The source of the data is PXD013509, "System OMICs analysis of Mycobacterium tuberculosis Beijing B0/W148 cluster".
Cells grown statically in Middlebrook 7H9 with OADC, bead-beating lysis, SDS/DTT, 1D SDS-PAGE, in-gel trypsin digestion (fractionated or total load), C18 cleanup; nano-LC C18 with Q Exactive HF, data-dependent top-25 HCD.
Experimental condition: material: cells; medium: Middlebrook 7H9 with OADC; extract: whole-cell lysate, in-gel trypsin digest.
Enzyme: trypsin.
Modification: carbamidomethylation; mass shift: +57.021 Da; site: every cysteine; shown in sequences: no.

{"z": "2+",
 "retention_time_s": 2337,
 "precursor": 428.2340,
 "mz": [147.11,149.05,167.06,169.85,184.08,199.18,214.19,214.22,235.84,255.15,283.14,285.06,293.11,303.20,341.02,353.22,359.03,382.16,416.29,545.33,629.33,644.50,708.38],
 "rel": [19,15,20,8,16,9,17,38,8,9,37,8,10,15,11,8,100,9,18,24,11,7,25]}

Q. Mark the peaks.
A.
283.14 a_2
708.38 y_6
545.33 y_5
147.11 y_1
416.29 y_4
303.20 y_3

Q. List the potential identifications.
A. FYELGVK
Confidence: 99%

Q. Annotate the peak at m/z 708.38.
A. The ion y_6 gives the peak at m/z 708.38; it corresponds to the last 6 residues (YELGVK), charge 1+.

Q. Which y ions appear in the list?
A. y1, y3, y4, y5 and y6.